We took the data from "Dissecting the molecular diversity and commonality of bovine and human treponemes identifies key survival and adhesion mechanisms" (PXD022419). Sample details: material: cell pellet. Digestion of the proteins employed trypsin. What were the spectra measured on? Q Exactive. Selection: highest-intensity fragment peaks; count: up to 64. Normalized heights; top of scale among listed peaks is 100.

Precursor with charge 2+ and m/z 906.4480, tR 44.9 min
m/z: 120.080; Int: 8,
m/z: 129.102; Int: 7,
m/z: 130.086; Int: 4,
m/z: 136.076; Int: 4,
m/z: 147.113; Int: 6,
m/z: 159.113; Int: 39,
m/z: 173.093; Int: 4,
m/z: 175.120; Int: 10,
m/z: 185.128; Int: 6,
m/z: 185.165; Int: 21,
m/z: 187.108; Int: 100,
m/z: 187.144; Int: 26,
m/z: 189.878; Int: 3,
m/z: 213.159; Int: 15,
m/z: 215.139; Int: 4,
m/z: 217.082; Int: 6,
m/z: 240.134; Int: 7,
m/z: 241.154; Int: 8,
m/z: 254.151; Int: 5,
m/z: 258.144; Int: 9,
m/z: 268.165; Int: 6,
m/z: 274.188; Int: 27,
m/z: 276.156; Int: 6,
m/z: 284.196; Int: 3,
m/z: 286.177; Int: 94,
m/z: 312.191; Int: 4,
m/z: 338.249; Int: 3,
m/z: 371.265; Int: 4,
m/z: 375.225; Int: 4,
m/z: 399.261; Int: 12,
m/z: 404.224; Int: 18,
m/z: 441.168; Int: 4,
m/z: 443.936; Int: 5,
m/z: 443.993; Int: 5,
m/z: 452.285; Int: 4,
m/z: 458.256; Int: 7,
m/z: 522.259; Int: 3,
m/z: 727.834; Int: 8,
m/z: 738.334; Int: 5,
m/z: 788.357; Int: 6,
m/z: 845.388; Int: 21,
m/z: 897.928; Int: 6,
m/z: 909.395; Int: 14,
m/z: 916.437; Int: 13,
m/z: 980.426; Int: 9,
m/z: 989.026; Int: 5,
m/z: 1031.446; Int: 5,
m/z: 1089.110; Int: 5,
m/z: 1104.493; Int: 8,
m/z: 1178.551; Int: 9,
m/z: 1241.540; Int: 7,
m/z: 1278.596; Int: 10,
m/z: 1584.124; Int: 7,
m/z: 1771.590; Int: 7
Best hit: SVVIATGGFAGNSEM[Oxidation]VEK, probability 0.99
PTMs: oxidation on M15 | Explained intensity: 64% | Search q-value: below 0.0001
Matched peaks:
m/z: 120.080; Int: 8 [imm. F],
m/z: 129.102; Int: 7 [y_1-H2O],
m/z: 130.086; Int: 4 [y_1-NH3],
m/z: 136.076; Int: 4 [?],
m/z: 147.113; Int: 6 [y_1],
m/z: 159.113; Int: 39 [a_2],
m/z: 173.093; Int: 4 [int AT],
m/z: 175.120; Int: 10 [?],
m/z: 185.128; Int: 6 [int IA],
m/z: 185.165; Int: 21 [int VI-CO],
m/z: 187.108; Int: 100 [b_2],
m/z: 187.144; Int: 26 [?],
m/z: 189.878; Int: 3 [?],
m/z: 213.159; Int: 15 [int VI],
m/z: 215.139; Int: 4 [?],
m/z: 217.082; Int: 6 [int SE],
m/z: 240.134; Int: 7 [?],
m/z: 241.154; Int: 8 [?],
m/z: 254.151; Int: 5 [?],
m/z: 258.144; Int: 9 [y_2-H2O],
m/z: 268.165; Int: 6 [b_3-H2O],
m/z: 274.188; Int: 27 [?],
m/z: 276.156; Int: 6 [y_2],
m/z: 284.196; Int: 3 [int VIA],
m/z: 286.177; Int: 94 [b_3],
m/z: 312.191; Int: 4 [?],
m/z: 338.249; Int: 3 [?],
m/z: 371.265; Int: 4 [a_4],
m/z: 375.225; Int: 4 [y_3],
m/z: 399.261; Int: 12 [b_4],
m/z: 404.224; Int: 18 [?],
m/z: 441.168; Int: 4 [?],
m/z: 443.936; Int: 5 [?],
m/z: 443.993; Int: 5 [?],
m/z: 452.285; Int: 4 [b_5-H2O],
m/z: 458.256; Int: 7 [?],
m/z: 522.259; Int: 3 [y_4],
m/z: 727.834; Int: 8 [?],
m/z: 738.334; Int: 5 [y_6],
m/z: 788.357; Int: 6 [?],
m/z: 845.388; Int: 21 [?],
m/z: 897.928; Int: 6 [parent-NH3 2+],
m/z: 909.395; Int: 14 [y_8],
m/z: 916.437; Int: 13 [y_9-CH4SO],
m/z: 980.426; Int: 9 [?],
m/z: 989.026; Int: 5 [?],
m/z: 1031.446; Int: 5 [?],
m/z: 1089.110; Int: 5 [?],
m/z: 1104.493; Int: 8 [?],
m/z: 1178.551; Int: 9 [?],
m/z: 1241.540; Int: 7 [y_12],
m/z: 1278.596; Int: 10 [y_13-CH4SO],
m/z: 1584.124; Int: 7 [?],
m/z: 1771.590; Int: 7 [?]